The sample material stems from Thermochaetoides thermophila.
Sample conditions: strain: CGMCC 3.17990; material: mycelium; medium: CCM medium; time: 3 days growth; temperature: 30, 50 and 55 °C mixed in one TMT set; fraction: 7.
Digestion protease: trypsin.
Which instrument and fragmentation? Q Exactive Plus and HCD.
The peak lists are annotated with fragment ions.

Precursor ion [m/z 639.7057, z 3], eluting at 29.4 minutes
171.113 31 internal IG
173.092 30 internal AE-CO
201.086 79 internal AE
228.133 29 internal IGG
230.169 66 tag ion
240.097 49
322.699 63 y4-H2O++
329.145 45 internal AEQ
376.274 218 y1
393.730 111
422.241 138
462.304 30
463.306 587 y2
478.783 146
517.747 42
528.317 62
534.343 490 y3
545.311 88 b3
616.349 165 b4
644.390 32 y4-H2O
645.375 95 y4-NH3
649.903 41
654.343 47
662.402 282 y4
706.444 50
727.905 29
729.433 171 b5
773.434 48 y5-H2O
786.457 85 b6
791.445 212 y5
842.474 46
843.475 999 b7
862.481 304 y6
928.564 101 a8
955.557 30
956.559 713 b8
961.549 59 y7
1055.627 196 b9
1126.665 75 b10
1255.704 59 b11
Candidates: {"(tmt)-LSDAIGGLVAEQASK(tmt)": "99%"}
Molecular formula: C78[13C]8H147N19[15N]2O27; Precursor error: -1.6 ppm; Cleavages seen: 12 of 14; Measured neutral mass: 1916.095 Da